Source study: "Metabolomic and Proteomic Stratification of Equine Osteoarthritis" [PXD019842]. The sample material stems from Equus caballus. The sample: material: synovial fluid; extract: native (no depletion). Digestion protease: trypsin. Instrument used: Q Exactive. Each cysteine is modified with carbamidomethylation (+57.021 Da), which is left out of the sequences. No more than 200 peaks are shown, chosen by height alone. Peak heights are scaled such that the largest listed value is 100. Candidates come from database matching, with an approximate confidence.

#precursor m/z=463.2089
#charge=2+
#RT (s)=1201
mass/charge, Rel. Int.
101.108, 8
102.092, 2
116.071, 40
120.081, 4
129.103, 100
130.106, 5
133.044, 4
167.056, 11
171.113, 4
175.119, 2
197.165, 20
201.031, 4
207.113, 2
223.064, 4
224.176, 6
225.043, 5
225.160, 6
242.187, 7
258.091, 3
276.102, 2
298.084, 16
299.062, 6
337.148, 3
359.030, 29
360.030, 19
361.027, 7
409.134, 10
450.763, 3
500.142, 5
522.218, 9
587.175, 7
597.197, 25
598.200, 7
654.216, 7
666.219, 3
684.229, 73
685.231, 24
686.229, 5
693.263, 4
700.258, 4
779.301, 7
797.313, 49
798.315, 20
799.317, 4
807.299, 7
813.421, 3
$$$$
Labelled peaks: 116.07 is y(1) +P, 276.10 is y(2) +C, 500.14 is y(4) +SD(na), 597.20 is y(5) +P, 684.23 is y(6) +S, 797.31 is y(7) +L, 242.19 is b(2) +KL, 258.09 is y(2)-18, 666.22 is y(6)-18, 779.30 is y(7)-18, 224.18 is b(2)-18, 225.16 is b(2)-17, 101.11 is a(1), 409.13 is int. SPSD(na), 133.04 is immonium C(cam), 598.20 is y(5)+i, 685.23 is y(6)+i, 686.23 is y(6)+2i, 798.32 is y(7)+i, 799.32 is y(7)+2i
Candidate peptides:
  KLSPSDCP, carrying a sodium ion in place of a proton (+21.982 Da) at an undetermined site (prob. 0.90)
Observed mass: 924.403 Da